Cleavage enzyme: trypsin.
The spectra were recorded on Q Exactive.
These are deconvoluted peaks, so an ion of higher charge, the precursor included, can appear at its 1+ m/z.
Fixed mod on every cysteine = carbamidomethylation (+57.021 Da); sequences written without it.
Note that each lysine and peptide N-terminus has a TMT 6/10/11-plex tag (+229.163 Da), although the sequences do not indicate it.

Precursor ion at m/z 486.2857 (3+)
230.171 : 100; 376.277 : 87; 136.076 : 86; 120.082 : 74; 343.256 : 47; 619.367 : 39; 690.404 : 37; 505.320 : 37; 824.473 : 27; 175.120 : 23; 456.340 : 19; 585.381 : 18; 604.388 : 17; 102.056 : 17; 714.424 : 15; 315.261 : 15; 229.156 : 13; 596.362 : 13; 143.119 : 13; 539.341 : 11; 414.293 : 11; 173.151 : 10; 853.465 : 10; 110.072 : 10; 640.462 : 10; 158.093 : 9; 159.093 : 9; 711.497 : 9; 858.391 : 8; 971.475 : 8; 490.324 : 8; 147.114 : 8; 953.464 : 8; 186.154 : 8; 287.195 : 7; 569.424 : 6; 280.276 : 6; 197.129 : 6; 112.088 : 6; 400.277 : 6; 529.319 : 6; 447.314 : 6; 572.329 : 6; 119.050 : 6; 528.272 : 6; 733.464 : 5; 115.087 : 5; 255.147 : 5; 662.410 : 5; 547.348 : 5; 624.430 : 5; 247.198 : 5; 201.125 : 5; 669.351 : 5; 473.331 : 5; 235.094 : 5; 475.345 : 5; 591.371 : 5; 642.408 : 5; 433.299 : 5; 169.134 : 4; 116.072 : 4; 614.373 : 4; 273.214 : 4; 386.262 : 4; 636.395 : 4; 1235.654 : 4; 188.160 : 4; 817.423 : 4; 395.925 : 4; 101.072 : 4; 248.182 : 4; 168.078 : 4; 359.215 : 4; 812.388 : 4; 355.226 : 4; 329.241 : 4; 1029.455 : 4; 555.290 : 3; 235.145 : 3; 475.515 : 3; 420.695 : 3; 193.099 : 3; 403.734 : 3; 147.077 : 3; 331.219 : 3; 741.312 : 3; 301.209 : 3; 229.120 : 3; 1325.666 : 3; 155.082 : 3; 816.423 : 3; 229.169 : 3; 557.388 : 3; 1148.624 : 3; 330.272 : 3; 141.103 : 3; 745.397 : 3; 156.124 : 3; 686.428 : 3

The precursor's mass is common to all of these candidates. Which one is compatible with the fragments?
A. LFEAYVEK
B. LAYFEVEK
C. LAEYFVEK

Answer: A
Count of matched b and y ions: 8 for A, 6 for B and 6 for C.

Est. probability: 99%
Marked peaks: {"102.056": "imm(E)", "120.082": "imm(F)", "136.076": "imm(Y)", "201.125": "int(VE-28)", "229.120": "int(VE)", "230.171": "tag ion", "315.261": "a1", "343.256": "b1", "376.277": "y1", "490.324": "b2", "505.320": "y2", "591.371": "a3", "604.388": "y3", "619.367": "b3", "662.410": "a4", "690.404": "b4", "853.465": "b5"}